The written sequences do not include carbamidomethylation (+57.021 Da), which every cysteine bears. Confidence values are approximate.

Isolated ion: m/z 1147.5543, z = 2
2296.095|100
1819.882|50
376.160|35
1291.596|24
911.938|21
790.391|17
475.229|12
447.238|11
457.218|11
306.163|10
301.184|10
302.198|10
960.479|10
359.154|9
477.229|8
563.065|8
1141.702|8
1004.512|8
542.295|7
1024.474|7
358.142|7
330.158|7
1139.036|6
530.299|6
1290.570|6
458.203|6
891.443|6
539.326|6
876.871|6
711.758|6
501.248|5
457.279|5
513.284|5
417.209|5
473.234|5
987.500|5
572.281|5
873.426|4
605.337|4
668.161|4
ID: GW[Trp->Kynurenin]QVPAFTLPANCQDTVVMR - low
Observed mass: 2293.094 Da
Fragment annotation: y2 306.163; b3 376.160; internal PAFT 417.209; b4-18 457.218; b4-17 458.203; b4 475.229; internal PAFTL 530.299; b5 572.281; y5 605.337; b7 790.391; b8-18 873.426; b8 891.443; b9-17 987.500; b9 1004.512; prec-17^2 1139.036; y11 1290.570; y16 1819.882

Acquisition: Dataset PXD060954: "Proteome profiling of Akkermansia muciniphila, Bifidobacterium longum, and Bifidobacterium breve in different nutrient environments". This sample is of Akkermansia muciniphila ATCC BAA-835 origin. Proteins were proteolysed with trypsin. Source instrument: timsTOF Pro.